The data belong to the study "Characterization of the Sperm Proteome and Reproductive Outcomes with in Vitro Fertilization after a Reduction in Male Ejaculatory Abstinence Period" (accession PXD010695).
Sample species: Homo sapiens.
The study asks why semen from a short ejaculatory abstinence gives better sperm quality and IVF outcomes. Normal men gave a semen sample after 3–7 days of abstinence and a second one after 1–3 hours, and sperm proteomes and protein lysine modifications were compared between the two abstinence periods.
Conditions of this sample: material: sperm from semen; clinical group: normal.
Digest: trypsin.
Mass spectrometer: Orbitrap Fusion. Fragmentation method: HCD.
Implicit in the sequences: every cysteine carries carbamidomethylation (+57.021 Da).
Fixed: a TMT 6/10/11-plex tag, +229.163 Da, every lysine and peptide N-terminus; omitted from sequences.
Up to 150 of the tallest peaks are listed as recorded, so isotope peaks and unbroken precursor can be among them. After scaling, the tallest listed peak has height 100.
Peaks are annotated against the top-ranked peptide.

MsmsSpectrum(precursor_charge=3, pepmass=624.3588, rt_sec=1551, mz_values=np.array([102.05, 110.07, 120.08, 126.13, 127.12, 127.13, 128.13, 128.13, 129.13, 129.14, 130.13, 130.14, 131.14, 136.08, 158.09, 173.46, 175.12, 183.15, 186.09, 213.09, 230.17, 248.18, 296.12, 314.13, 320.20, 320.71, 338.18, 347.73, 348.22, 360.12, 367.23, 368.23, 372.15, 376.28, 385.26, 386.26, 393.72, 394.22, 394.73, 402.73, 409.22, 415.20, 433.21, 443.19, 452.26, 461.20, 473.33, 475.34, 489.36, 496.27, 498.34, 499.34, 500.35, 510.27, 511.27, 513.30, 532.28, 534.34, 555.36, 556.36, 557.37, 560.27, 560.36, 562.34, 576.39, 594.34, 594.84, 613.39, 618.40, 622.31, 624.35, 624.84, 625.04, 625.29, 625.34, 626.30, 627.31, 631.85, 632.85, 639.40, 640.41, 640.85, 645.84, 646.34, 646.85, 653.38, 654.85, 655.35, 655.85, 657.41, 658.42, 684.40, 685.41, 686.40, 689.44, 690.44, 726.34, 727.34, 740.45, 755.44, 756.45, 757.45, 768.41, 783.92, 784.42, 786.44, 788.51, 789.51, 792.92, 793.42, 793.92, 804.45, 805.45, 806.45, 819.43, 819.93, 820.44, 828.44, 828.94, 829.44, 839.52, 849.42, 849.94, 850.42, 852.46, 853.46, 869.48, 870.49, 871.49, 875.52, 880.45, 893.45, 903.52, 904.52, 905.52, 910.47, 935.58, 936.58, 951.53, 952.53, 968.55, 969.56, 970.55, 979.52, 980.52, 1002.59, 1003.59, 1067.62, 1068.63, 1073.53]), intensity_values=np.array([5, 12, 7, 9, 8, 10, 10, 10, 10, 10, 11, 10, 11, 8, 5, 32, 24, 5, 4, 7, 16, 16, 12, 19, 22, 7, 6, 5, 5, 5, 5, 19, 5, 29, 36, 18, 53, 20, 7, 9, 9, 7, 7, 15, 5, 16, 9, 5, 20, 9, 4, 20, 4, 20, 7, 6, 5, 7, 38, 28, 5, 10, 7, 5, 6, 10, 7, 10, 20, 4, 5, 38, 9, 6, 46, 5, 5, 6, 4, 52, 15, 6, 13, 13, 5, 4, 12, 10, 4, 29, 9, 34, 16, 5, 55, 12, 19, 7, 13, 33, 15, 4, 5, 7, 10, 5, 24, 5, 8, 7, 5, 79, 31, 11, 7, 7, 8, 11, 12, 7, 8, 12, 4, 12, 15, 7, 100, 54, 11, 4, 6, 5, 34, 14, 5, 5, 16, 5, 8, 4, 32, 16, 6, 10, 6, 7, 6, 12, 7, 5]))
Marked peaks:
* 175.12 = y1
* 385.26 = y3
* 498.34 = y4
* 555.36 = y5
* 684.40 = y6
* 755.44 = y7
* 869.48 = y8
* 968.55 = y9
* 1067.62 = y10
* 499.34 = b3
* 657.41 = b5
* 804.45 = b6
* 903.52 = b7
* 1002.59 = b8
* 158.09 = y1-17
* 368.23 = y3-17
* 852.46 = y8-17
* 951.53 = y9-17
* 639.40 = b5-18
* 740.45 = b6-64
* 786.44 = b6-18
* 839.52 = b7-64
* 875.52 = a7
* 186.09 = internal-NA
* 372.15 = internal-NAEG
* 102.05 = Imm-E
* 230.17 = cleaved tag
* 126.13 = tag reporter
* 127.12 = tag reporter
* 127.13 = tag reporter
* 128.13 = tag reporter
* 128.13 = tag reporter
* 129.13 = tag reporter
* 129.14 = tag reporter
* 130.13 = tag reporter
* 130.14 = tag reporter
* 131.14 = tag reporter
* 386.26 = y3 M+1
* 500.35 = b3 M+1
* 556.36 = y5 M+1
* 557.37 = y5 M+2
* 640.41 = b5-18 M+1
* 658.42 = b5 M+1
* 685.41 = y6 M+1
* 756.45 = y7 M+1
* 757.45 = y7 M+2
* 805.45 = b6 M+1
* 806.45 = b6 M+2
* 853.46 = y8-17 M+1
* 870.49 = y8 M+1
* 871.49 = y8 M+2
* 904.52 = b7 M+1
* 905.52 = b7 M+2
* 952.53 = y9-17 M+1
* 969.56 = y9 M+1
* 970.55 = y9 M+2
* 1003.59 = b8 M+1
* 1068.63 = y10 M+1
Leading candidate: GVIGTM(+15.99)VVNAEGIPIR - 0.99
Molecular formula: C79[13C]4H144N21[15N]O24S
Precursor mass error: -0.2 ppm
Backbone bonds with an ion: 11 of 15
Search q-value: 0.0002
Source protein: Dynein light chain roadblock-type 2 (DYNLRB2, Q8TF09)
Location: 16-31
Taxon: Homo sapiens